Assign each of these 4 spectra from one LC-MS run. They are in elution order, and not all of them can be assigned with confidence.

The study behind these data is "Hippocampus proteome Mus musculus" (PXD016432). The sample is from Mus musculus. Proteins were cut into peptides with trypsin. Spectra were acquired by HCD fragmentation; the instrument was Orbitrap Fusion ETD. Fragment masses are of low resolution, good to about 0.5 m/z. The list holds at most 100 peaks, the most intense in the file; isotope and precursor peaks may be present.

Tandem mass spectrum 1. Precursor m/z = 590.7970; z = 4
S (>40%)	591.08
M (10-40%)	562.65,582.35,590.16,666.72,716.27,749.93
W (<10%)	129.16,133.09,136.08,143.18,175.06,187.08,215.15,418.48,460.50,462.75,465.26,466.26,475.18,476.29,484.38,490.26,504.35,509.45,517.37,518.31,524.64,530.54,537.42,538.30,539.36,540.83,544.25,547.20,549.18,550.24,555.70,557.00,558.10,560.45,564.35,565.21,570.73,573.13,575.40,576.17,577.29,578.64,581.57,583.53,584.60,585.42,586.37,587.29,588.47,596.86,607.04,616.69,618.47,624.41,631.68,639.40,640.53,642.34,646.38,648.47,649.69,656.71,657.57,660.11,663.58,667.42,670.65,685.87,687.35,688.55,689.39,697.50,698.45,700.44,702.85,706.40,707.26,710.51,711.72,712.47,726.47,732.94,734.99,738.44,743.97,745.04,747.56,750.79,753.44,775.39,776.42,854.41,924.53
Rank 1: LTGIKH[+57.0215]ELQANC[+57.0215]YEEVKDR
Confidence in the match: 55%
Other contenders: [+57.0215]-LTGIKHELQANC[+57.0215]YEEVKDR (confidence 10%)
The peaks do not settle the modification site.
Measured neutral mass: 2359.159 Da
Fragment assignments, taking the likeliest candidate: 175.06 y1 +R, 517.37 y4 +VKD, 646.38 y5 +E, 775.39 y6 +E, 607.04 y9^2+ +NC[+57.0215]Y, 642.34 y10^2+ +A, 706.40 y11^2+ +Q, 924.53 y14^2+ +H[+57.0215]EL, 616.69 y14^3+, 716.27 y17^3+ +GIK, 749.93 y18^3+ +T, 215.15 b2 +LT, 586.37 precursor-H2O^4+, 136.08 Y immonium, 776.42 y6 13C

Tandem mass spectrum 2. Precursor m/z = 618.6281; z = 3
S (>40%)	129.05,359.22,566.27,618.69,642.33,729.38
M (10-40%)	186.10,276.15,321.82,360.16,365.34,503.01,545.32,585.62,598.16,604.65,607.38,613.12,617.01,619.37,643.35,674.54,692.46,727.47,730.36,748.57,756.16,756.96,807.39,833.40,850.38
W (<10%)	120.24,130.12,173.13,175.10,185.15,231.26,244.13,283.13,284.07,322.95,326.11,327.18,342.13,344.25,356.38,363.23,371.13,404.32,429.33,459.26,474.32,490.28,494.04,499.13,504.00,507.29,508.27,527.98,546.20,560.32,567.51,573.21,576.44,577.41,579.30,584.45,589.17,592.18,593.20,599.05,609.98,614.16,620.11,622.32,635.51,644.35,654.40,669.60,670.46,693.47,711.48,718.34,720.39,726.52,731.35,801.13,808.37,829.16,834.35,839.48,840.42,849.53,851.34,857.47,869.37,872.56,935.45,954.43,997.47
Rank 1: [+43.0058]-DGKYDLDFKSPADPSR
Confidence in the match: 60%
Other contenders: DGK[+43.0058]YDLDFKSPADPSR (confidence 5%)
The peaks do not settle the modification site.
Measured neutral mass: 1852.862 Da
Fragment assignments, taking the likeliest candidate: 175.10 y1 +R, 359.22 y3 +PS, 474.32 y4 +D, 545.32 y5 +A, 642.33 y6 +P, 321.82 y6^2+, 729.38 y7 +S, 365.34 y7^2+, 857.47 y8 +K, 429.33 y8^2+, 503.01 y9^2+ +F, 560.32 y10^2+ +D, 674.54 y12^2+ +DL, 756.16 y13^2+ +Y, 566.27 y15^3+ +GK, 344.25 b3 +[+43.0058]-DGK, 507.29 b4 +Y, 622.32 b5 +D, 850.38 b7 +LD, 997.47 b8 +F, 748.57 b13^2+, 711.48 y7-H2O, 326.11 b3-H2O, 833.40 b7-NH3, 120.24 F immonium, 360.16 y3 13C, 546.20 y5 13C, 643.35 y6 13C, 730.36 y7 13C, 834.35 b7-NH3 13C, 851.34 b7 13C

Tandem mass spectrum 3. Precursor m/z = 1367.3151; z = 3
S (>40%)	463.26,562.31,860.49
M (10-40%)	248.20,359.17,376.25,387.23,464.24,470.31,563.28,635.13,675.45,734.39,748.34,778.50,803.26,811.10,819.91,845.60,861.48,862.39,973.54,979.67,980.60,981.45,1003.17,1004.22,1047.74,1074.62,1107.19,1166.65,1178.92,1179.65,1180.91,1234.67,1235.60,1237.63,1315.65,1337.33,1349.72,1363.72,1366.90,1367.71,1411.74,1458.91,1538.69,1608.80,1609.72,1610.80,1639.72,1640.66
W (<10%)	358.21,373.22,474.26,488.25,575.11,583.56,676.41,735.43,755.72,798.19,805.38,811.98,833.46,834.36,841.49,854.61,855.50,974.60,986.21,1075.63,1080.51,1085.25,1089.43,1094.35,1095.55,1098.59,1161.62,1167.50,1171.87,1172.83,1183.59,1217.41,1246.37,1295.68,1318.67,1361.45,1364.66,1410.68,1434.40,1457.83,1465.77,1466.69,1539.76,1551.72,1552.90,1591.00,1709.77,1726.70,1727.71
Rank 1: QPLQFHVFDAEDGATSPSSDTFLGSTEC[+57.0215]TLGQIVSQTK with an M+1 precursor
Confidence in the match: 70%
Other contenders: QPLQ[+0.9840]FHVFDAEDGATSPSSDTFLGSTEC[+57.0215]TLGQIVSQTK (confidence 15%)
Organism: Mus musculus
Measured neutral mass: 4098.923 Da (M+1 peak)
Fragment assignments, taking the likeliest candidate: 248.20 y2 +TK, 376.25 y3 +Q, 463.26 y4 +S, 562.31 y5 +V, 675.45 y6 +I, 860.49 y8 +GQ, 973.54 y9 +L, 1074.62 y10 +T, 1234.67 y11 +C[+57.0215], 1363.72 y12 +E, 1608.80 y15 +GST, 1178.92 y22^2+, 1458.91 y28^2+, 1183.59 b10, 778.50 b14^2+, 1246.37 b23^2+, 358.21 y3-H2O, 359.17 y3-NH3, 734.39 b6-NH3, 833.46 b7-NH3, 1095.55 b9-NH3, 1410.68 b12-NH3, 1466.69 b13-H2O, 1538.69 b14-NH3, 1107.19 b21-H2O^2+, 1551.72 y14 or y30^2+, 1639.72 b15-NH3 or b31-H2O^2+, 464.24 y4 13C, 563.28 y5 13C, 676.41 y6 13C, 735.43 b6-NH3 13C, 861.48 y8 13C, 974.60 y9 13C, 1075.63 y10 13C, 1235.60 y11 13C, 1364.66 y12 13C, 1539.76 b14-NH3 13C, 1609.72 y15 13C

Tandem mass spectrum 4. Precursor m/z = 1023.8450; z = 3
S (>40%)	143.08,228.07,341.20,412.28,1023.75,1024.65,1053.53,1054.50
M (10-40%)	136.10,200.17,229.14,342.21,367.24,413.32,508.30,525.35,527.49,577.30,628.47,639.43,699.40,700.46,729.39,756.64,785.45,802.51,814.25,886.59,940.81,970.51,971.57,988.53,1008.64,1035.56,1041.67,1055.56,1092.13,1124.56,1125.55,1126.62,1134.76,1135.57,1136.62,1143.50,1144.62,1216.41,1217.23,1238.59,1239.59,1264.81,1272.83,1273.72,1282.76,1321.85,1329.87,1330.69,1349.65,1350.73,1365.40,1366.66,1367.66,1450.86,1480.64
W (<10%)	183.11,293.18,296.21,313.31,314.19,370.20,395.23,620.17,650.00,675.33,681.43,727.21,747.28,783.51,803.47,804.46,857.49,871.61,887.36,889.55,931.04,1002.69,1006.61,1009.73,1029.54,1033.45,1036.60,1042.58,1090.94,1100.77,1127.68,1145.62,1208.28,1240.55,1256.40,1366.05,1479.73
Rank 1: [+57.0215]-LGLALNYSVFYYEIQNAPEQAC[+57.0215]HLAK
Confidence in the match: 65%
Measured neutral mass: 3068.513 Da
Fragment assignments: 628.47 y5, 699.40 y6 +A, 1053.53 y9 +PEQ, 1124.56 y10 +A, 1238.59 y11 +N, 1366.66 y12 +Q, 1479.73 y13 +I, 886.59 y15^2+ +YE, 1041.67 y17^2+ +FY, 1090.94 y18^2+ +V, 1134.76 y19^2+ +S, 1216.41 y20^2+ +Y, 1329.87 y22^2+ +LN, 1365.40 y23^2+ +A, 228.07 b2 +[+57.0215]-LG, 341.20 b3 +L, 412.28 b4 +A, 525.35 b5 +L, 639.43 b6 +N, 802.51 b7 +Y, 889.55 b8 +S, 988.53 b9 +V, 1349.65 y12-NH3, 785.45 b7-NH3, 970.51 b9-H2O, 143.08 a1, 200.17 a2 or y2-H2O, 313.31 a3 or y3-H2O, 136.10 Y immonium, 413.32 b4 13C, 803.47 b7 13C, 1054.50 y9 13C, 1125.55 y10 13C, 1239.59 y11 13C, 1350.73 y12-NH3 13C, 1367.66 y12 13C